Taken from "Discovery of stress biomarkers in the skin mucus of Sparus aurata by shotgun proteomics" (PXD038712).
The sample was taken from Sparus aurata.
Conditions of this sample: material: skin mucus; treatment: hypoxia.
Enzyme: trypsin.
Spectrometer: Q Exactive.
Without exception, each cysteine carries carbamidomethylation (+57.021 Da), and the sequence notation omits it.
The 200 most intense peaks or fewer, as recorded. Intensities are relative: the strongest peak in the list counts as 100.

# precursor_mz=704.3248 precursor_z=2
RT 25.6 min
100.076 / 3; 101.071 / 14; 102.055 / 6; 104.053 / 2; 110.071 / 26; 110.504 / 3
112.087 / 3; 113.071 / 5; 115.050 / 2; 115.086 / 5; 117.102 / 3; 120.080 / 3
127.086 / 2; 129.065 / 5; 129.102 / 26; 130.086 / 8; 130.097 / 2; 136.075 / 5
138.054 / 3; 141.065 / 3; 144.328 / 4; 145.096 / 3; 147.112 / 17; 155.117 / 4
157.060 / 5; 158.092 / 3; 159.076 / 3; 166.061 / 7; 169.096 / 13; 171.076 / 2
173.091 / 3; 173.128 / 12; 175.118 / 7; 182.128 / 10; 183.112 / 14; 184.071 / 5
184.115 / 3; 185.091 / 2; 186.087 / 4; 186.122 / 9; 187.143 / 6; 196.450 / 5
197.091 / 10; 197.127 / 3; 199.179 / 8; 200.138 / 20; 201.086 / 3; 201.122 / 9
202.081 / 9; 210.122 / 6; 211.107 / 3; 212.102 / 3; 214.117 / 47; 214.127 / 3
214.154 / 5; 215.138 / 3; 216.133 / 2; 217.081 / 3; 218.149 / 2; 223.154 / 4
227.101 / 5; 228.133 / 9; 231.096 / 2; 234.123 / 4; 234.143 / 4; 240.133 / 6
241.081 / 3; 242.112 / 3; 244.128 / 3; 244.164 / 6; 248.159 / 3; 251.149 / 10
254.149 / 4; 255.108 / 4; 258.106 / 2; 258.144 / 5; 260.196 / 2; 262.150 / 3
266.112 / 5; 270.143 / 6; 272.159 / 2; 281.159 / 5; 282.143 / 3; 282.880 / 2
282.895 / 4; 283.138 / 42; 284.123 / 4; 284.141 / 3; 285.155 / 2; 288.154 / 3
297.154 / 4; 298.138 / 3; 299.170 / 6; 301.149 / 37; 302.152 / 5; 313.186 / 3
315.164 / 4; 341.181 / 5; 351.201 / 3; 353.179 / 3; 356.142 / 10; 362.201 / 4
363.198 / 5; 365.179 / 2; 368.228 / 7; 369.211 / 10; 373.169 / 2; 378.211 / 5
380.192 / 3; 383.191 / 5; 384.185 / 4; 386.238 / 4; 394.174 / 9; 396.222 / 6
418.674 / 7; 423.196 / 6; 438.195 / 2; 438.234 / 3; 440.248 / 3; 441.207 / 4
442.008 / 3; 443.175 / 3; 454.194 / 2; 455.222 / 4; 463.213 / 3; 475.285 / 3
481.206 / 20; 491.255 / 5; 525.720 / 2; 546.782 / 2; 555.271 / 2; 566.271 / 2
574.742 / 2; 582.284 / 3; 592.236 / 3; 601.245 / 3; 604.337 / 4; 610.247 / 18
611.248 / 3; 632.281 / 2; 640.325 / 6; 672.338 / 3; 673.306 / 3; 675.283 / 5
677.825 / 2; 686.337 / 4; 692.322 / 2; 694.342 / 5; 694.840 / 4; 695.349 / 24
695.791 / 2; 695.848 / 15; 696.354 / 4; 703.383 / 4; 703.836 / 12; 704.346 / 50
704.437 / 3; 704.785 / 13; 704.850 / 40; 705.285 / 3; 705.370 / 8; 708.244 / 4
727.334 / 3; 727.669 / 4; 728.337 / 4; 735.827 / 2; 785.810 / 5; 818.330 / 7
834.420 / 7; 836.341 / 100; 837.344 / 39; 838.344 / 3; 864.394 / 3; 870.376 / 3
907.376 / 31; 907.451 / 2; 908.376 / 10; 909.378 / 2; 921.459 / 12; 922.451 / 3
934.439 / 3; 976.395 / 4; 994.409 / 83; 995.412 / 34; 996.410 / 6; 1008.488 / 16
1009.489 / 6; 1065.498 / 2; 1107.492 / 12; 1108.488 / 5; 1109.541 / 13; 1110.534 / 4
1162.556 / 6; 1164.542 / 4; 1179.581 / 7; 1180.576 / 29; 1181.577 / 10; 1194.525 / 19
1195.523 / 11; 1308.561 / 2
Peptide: VNSISAPEESCSK
How sure: near certain
Formula: C56H94N16O24S
Mass error: +0.2 ppm
Intensity explained: 50%
Bonds covered: 11 of 12
Protein match: Structural maintenance of chromosomes protein 5 (smc5, A0A671YJ70)
Matched peaks:
102.055 → immonium E
129.102 → y(1)-H2O
130.086 → y(1)-NH3
141.065 → internal SA-H2O
147.112 → y(1)
159.076 → internal SA
169.096 → internal AP
173.128 → internal SI-CO
183.112 → internal SI-H2O
184.071 → internal NS-H2O
184.115 → internal SI-H2O isotope
186.122 → a(2)
197.091 → b(2)-NH3
201.122 → internal SI
202.081 → internal NS
214.117 → b(2)
216.133 → y(2)-H2O
217.081 → internal ES
227.101 → internal PE
234.143 → y(2)
254.149 → internal ISA-H2O
270.143 → internal SIS-H2O
272.159 → internal ISA
283.138 → b(3)-H2O
284.123 → b(3)-NH3
284.141 → b(3)-H2O isotope
288.154 → internal SIS
297.154 → internal NSI-H2O
298.138 → internal APE
301.149 → b(3)
302.152 → b(3) isotope
315.164 → internal NSI
356.142 → internal PEE
369.211 → internal ISAP
394.174 → y(3)
396.222 → b(4)-H2O
418.674 → y(7)++
443.175 → internal PEES
454.194 → y(8)++
481.206 → y(4)
555.271 → b(6)-NH3
592.236 → y(5)-H2O
610.247 → y(5)
611.248 → y(5) isotope
818.330 → y(7)-H2O
836.341 → y(7)
837.344 → y(7) isotope
838.344 → y(7) 2nd isotope
907.376 → y(8)
908.376 → y(8) isotope
909.378 → y(8) 2nd isotope
976.395 → y(9)-H2O
994.409 → y(9)
995.412 → y(9) isotope
996.410 → y(9) 2nd isotope
1107.492 → y(10)
1108.488 → y(10) isotope
1194.525 → y(11)
1195.523 → y(11) isotope
1308.561 → y(12)